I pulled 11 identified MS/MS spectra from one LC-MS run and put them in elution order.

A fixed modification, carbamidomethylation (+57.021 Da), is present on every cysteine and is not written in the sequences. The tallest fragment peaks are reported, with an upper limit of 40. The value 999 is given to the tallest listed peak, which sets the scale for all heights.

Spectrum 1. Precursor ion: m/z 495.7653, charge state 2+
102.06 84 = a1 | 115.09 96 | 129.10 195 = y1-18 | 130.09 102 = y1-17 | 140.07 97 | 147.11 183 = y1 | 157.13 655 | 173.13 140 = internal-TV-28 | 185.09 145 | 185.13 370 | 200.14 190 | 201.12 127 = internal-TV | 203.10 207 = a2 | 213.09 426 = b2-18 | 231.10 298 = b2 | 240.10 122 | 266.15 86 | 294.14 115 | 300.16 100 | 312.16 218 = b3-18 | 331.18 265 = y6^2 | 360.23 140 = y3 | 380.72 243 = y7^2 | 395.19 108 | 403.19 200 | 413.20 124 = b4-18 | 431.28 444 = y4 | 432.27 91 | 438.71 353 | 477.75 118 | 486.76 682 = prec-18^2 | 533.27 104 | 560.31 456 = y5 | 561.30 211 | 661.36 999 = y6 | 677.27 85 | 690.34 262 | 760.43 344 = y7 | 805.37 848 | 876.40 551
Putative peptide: ETVTEAGRK (confident, 99%)
Likely co-fragmented peptide: LADEEREK, charge 2, m/z 495.25; its peaks: 185.13 (b2) | 300.16 (b3) | 561.30 (y4) | 690.34 (y5) | 805.37 (y6) | 876.40 (y7)

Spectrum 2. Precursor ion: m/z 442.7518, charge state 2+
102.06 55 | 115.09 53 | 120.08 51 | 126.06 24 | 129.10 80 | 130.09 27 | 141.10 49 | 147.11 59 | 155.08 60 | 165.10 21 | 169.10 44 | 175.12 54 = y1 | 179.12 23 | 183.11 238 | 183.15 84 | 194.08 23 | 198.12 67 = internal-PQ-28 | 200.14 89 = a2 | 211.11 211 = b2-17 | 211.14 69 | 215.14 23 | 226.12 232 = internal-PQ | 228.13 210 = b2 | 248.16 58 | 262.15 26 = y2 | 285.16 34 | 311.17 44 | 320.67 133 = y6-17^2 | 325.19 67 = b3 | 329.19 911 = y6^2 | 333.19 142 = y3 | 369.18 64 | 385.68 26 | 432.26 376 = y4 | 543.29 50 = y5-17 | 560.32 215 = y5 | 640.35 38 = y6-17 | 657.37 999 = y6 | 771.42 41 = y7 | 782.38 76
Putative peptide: LNPQVASR (confident, 99%)

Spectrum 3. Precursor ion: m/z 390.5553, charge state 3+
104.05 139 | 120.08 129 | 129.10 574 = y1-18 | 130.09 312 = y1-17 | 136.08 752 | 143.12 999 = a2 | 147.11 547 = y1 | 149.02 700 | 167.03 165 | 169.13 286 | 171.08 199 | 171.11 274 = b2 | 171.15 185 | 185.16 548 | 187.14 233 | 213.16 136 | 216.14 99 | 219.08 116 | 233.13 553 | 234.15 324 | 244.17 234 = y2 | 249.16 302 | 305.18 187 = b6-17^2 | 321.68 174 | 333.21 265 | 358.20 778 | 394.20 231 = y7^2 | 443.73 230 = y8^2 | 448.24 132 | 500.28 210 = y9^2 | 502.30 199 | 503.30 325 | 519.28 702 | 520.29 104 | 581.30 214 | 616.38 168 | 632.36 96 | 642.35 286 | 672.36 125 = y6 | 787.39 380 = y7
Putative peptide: AVLVDKDNAPK (confident, 99%)

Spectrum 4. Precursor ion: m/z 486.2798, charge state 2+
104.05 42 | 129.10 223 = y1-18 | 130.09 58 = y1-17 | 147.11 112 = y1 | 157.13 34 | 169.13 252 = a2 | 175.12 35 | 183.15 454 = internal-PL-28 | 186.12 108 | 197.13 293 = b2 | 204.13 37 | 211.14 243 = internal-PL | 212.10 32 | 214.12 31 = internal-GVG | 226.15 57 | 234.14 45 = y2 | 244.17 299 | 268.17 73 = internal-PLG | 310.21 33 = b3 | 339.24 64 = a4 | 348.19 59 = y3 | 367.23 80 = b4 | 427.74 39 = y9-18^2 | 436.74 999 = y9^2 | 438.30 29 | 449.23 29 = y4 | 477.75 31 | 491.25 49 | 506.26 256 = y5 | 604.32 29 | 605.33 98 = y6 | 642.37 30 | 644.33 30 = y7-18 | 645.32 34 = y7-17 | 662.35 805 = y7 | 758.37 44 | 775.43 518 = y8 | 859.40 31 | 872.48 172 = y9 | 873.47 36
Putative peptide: VPLGVGTNSK (confident, 99%)

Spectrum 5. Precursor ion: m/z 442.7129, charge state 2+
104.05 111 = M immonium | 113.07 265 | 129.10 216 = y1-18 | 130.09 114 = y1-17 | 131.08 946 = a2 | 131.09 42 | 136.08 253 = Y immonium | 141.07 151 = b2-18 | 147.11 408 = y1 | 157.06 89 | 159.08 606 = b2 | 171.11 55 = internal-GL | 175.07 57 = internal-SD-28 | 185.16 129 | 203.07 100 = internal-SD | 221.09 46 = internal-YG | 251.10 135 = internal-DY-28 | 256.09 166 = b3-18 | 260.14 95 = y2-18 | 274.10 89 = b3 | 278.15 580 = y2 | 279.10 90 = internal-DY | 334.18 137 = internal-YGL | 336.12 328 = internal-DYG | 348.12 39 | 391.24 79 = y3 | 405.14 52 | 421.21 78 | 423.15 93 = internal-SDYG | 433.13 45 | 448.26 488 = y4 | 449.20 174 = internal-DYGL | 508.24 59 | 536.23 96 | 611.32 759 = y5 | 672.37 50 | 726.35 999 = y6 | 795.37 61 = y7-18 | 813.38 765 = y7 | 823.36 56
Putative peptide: ASDYGLMK (confident, 99%)

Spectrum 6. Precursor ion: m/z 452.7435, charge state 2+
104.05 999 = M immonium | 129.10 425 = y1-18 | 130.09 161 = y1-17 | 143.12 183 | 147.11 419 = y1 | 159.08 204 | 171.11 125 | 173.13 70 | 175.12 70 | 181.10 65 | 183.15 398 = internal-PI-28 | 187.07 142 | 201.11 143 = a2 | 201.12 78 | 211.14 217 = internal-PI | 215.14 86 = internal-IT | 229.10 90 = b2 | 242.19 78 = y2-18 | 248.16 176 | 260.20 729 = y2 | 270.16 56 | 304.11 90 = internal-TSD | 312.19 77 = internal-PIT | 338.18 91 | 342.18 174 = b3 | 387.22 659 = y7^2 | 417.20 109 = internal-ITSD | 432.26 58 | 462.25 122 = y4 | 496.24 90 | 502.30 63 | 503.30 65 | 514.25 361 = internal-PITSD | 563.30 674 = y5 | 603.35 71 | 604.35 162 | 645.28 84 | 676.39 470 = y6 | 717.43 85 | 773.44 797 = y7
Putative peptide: MPITSDLK (confident, 99%)

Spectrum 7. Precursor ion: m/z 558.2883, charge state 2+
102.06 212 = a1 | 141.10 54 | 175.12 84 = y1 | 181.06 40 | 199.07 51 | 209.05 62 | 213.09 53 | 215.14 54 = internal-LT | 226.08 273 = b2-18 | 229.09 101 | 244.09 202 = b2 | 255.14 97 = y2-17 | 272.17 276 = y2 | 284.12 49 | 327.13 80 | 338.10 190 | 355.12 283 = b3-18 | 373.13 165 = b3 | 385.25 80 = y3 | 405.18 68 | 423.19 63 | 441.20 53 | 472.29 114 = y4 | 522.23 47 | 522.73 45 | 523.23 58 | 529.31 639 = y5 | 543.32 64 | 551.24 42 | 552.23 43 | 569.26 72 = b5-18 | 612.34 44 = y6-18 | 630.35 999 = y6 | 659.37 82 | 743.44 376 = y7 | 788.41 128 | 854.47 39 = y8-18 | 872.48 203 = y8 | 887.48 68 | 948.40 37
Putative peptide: ENELTGSIPR (confident, 99%)

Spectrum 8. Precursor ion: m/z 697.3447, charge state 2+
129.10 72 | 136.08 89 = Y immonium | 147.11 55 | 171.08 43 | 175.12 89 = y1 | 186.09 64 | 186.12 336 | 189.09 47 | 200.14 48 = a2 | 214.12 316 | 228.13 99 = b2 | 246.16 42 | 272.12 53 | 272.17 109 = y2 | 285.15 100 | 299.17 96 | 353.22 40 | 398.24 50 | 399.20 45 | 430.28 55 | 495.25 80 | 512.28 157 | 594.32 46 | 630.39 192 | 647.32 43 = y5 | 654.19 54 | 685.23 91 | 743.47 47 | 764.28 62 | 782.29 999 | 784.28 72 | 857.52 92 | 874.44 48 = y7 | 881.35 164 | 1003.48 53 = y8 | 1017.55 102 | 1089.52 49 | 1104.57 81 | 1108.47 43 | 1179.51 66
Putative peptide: INYENIM[Oxidation]EVPR (fairly confident, 90%)
Likely co-fragmented peptide: STTSCNISIALAR, charge 2, m/z 697.36; its peaks: 189.09 (b2) | 246.16 (y2) | 430.28 (y4) | 630.39 (y6) | 743.47 (y7) | 857.52 (y8) | 1017.55 (y9) | 1104.57 (y10)

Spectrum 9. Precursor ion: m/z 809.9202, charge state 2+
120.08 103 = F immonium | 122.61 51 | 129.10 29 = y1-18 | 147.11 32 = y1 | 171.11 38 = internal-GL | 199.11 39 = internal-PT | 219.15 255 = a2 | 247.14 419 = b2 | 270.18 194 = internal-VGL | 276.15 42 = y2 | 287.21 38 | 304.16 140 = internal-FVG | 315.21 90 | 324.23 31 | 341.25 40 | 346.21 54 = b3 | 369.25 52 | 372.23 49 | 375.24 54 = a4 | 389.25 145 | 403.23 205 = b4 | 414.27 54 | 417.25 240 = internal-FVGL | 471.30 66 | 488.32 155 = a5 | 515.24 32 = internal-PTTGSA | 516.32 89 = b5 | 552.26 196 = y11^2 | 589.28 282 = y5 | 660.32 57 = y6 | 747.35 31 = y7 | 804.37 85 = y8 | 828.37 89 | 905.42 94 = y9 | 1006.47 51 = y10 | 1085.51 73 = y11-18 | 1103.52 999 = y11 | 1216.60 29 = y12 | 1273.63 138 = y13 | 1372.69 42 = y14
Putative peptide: VFVGLPTTGSAPTDEK (confident, 99%)

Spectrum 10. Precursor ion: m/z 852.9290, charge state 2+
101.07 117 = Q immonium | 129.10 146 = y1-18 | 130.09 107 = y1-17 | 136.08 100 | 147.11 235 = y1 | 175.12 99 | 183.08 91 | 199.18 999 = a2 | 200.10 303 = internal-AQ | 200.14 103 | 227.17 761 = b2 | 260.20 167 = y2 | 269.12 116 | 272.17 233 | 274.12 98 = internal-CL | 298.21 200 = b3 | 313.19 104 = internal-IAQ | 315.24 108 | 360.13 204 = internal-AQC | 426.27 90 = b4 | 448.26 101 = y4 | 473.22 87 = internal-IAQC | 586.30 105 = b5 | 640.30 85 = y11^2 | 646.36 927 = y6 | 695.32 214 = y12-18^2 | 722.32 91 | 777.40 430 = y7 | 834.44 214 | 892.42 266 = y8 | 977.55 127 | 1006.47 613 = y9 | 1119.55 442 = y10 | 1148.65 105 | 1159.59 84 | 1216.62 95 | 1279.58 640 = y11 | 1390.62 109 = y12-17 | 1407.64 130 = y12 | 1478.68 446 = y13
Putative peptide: IIAQCLNDMPTGMIK (confident, 99%)

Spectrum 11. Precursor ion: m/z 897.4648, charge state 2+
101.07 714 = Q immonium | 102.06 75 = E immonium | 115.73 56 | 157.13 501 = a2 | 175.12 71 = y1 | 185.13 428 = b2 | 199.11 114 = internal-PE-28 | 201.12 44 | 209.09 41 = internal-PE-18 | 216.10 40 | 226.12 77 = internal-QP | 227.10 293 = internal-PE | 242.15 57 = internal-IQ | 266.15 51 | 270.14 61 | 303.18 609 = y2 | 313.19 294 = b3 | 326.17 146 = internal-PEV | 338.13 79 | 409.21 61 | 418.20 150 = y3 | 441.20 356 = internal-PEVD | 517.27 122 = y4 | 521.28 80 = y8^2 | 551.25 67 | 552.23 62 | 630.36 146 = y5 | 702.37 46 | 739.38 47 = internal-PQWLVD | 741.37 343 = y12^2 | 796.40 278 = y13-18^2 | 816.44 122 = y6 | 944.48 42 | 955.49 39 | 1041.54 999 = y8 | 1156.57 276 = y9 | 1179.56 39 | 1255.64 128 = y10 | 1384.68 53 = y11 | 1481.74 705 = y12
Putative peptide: AIQPEVDPQWLVDQR (confident, 99%)

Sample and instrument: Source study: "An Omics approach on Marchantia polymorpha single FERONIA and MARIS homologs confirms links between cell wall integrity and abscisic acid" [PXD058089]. The sample material stems from Marchantia polymorpha. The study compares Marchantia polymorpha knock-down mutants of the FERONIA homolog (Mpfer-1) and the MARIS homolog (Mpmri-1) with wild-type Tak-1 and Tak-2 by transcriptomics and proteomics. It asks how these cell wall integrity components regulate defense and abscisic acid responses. Experimental condition: run type: fraction series; material: thallus with rhizoids; pooled conditions: Tak-1, Tak-2, Mpfer-1, Mpmri-1; extract: strong cation exchange fractionation; fraction: SCX fraction 5. Protein cleavage by trypsin. Acquisition: HCD on Q Exactive Plus.